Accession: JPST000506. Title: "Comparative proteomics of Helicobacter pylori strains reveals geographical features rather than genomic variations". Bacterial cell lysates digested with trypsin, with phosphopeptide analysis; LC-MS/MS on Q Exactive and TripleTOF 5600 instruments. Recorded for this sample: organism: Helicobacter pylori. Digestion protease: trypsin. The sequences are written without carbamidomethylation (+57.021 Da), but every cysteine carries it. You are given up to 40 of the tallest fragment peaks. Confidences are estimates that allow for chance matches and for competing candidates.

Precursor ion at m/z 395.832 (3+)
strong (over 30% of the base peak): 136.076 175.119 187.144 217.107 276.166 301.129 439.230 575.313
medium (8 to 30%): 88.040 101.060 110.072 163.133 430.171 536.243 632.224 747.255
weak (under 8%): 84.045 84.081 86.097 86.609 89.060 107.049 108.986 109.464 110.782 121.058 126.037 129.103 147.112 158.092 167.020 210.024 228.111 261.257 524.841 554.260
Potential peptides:
1. YHESDDYTR (confidence 0.99)
Monoisotopic mass: 1184.4734 Da
Share of listed intensity explained: 65%
Bond coverage: 6 of 8
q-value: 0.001
Protein: Cell division protein FtsA (ftsA, O25629)
Species: Helicobacter pylori
Measured neutral mass: 1184.474 Da
Residues the ladder does not order: Y1-H2, S4-D5
What each peak is: immonium E-H2O 84.05, immonium D 88.04, immonium H 110.07, immonium Y 136.08, y(1)-NH3 158.09, y(1) 175.12, y(2) 276.17, b(2) 301.13, b(3) 430.17, y(3) 439.23, y(4)-H2O 536.24, y(4) 554.26, b(5) 632.22, b(6) 747.26